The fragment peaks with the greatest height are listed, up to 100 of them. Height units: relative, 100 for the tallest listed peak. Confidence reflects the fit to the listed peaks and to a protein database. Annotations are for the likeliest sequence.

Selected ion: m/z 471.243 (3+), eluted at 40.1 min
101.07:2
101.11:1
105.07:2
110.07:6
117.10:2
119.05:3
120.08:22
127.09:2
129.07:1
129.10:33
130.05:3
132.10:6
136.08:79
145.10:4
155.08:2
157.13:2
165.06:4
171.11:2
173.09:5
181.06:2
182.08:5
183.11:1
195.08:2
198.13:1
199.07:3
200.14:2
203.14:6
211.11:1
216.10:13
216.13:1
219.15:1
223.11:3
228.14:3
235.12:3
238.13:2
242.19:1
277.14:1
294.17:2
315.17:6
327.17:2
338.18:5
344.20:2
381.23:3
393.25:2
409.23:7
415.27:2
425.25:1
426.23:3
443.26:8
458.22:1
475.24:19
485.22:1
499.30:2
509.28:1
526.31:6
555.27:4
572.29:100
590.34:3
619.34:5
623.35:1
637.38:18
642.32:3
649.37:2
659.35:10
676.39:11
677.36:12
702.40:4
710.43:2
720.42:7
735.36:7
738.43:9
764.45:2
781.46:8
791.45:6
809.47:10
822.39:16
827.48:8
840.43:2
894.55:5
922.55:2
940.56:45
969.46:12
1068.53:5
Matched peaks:
| m/z | ion |
|---|---|
| 572.29 | y4 |
| 136.08 | imm Y |
| 120.08 | imm F |
| 475.24 | y3 |
| 822.39 | y6 |
| 216.10 | internal-SQ |
| 969.46 | y7 |
| 677.36 | b6 |
| 659.35 | b6-H2O |
| 443.26 | b4 |
| 735.36 | y5 |
| 110.07 | imm H |
| 315.17 | internal-SQV |
| 182.08 | y1 |
| 338.18 | y2 |
| 1068.53 | y8 |
| 555.27 | y4-NH3 |
| 590.34 | b5 |
| 235.12 | internal-PH |
| 228.14 | internal-QV |
| 426.23 | b4-NH3 |
| 642.32 | y10 2+ |
| 840.43 | b7 |
| 200.14 | internal-QV-CO |
| 344.20 | b3 |
| 415.27 | a4 |
| 327.17 | b3-NH3 |
| 101.07 | imm Q |
| 294.17 | internal-HR |
| 238.13 | y3 2+ |
| 649.37 | a6 |
| 198.13 | b2-H2O |
| 425.25 | b4-H2O |
| 216.13 | b2 |
| 485.22 | internal-SYPH |
| 458.22 | y3-NH3 |
| 101.11 | a1 |
Match: KSQVFSYPHRY
Certainty: 0.99
Modified residues: none | Elemental formula: C66H94N18O17 | Share of listed intensity explained: 59% | Bonds covered: 10 of 10 | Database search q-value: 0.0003 | Protein: Transmembrane protein 80 (TMEM80, Q96HE8) | Residues: 44-54 | Taxon: Homo sapiens | Neutral mass: 1410.707 Da | Residues the ladder does not order: none

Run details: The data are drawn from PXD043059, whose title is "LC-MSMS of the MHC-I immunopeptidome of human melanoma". Species sampled: Homo sapiens. Experimental condition: extract: MHC class I immunoprecipitated peptides. The peptides were not produced by a protease digestion step. Measured on orbitrap.